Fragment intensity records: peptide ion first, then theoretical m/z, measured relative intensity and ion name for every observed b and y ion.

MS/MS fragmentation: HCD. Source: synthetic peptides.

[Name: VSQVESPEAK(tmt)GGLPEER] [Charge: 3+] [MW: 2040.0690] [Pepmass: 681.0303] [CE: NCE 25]
175.1190:29 y1 / 187.1077:43 b2 / 304.1616:43 y2 / 315.1663:229 b3 / 414.2347:143 b4 /
530.2569:129 y4 / 543.2773:71 b5 / 557.8245:57 y8(2+) / 593.3431:71 y9(2+) / 630.3093:57 b6 /
642.8535:29 b10(2+) / 657.8644:43 y10(2+) / 700.3624:29 y6 / 706.3907:757 y11(2+) / 749.9068:714 y12(2+) /
756.4170:29 b13(2+) / 757.3839:100 y7 / 814.4281:1000 y13(2+) / 863.9623:586 y14(2+) / 927.9916:114 y15(2+) /
971.5076:86 y16(2+)

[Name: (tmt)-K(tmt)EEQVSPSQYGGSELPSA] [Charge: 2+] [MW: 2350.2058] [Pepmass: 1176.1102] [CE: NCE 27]
274.1397:270 y3 / 387.2238:60 y4 / 587.4281:20 b1 / 716.4707:20 b2 / 717.3414:20 y8 /
736.4115:50 b9(2+) / 817.9431:80 b10(2+) / 845.5133:20 b3 / 846.4539:40 b11(2+) / 874.9646:50 b12(2+) /
880.4047:20 y9 / 918.4806:80 b13(2+) / 973.5718:30 b4 / 983.0019:570 b14(2+) / 1039.5439:1000 b15(2+) /
1072.6403:100 b5 / 1088.0703:20 b16(2+) / 1131.5863:60 b17(2+) / 1159.6724:120 b6 / 1192.5481:40 y12 /
1279.5801:20 y13 / 1343.7571:10 b8 / 1471.8157:20 b9 / 1634.8790:10 b10

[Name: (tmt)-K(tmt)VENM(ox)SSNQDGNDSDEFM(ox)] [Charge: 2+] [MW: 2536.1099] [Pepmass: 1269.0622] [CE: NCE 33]
166.0532:452 y1 / 313.1216:929 y2 / 442.1642:48 y3 / 557.1912:71 y4 / 587.4281:750 b1 /
644.2232:107 y5 / 686.4965:369 b2 / 746.8951:202 b9(2+) / 804.4086:1000 b10(2+) / 815.5391:560 b3 /
832.9193:83 b11(2+) / 889.9408:322 b12(2+) / 929.5820:428 b4 / 930.3146:155 y8 / 947.4543:714 b13(2+) /
990.9703:179 b14(2+) / 1048.4838:786 b15(2+) / 1076.6174:155 b5 / 1113.0050:607 b16(2+) / 1186.5393:274 b17(2+) /
1250.6815:131 b7 / 1364.7244:143 b8 / 1492.7830:119 b9 / 1607.8099:119 b10

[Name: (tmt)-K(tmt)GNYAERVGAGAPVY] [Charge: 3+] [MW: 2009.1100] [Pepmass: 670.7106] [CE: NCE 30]
182.0812:222 y1 / 281.1496:37 y2 / 294.2177:19 b1(2+) / 378.2024:204 y3 / 379.7499:56 b3(2+) /
461.2816:37 b4(2+) / 496.8001:37 b5(2+) / 561.3214:19 b6(2+) / 639.3719:37 b7(2+) / 752.9354:37 b10(2+) /
781.4462:204 b11(2+) / 816.9647:1000 b12(2+) / 865.4911:56 b13(2+) / 915.0253:241 b14(2+)

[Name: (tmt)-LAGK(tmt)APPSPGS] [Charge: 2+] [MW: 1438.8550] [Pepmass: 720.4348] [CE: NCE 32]
260.1241:210 y3 / 343.2543:130 b1 / 347.1561:20 y4 / 414.2914:80 b2 / 444.2089:30 y5 /
450.3076:440 b5(2+) / 471.3128:30 b3 / 498.8340:200 b6(2+) / 541.2617:700 y6 / 547.3604:10 b7(2+) /
590.8763:1000 b8(2+) / 612.2988:40 y7 / 639.4027:20 b9(2+) / 667.9135:160 b10(2+) / 828.5707:230 b4 /
899.6078:480 b5 / 969.5566:20 y8 / 996.6606:20 b6 / 1026.5781:80 y9 / 1097.6152:110 y10 /
1180.7454:120 b8

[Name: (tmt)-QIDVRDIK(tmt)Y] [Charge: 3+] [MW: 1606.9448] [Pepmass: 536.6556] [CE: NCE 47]
182.0812:20 y1 / 358.2288:770 b1 / 384.2287:20 y4(2+) / 421.2583:20 b5(2+) / 462.2792:20 y5(2+) /
471.3128:250 b2 / 478.7718:60 b6(2+) / 511.8134:310 y6(2+) / 539.3391:290 y2 / 569.3269:50 y7(2+) /
586.3398:1000 b3 / 652.4232:180 y3 / 685.4082:100 b4 / 767.4501:140 y4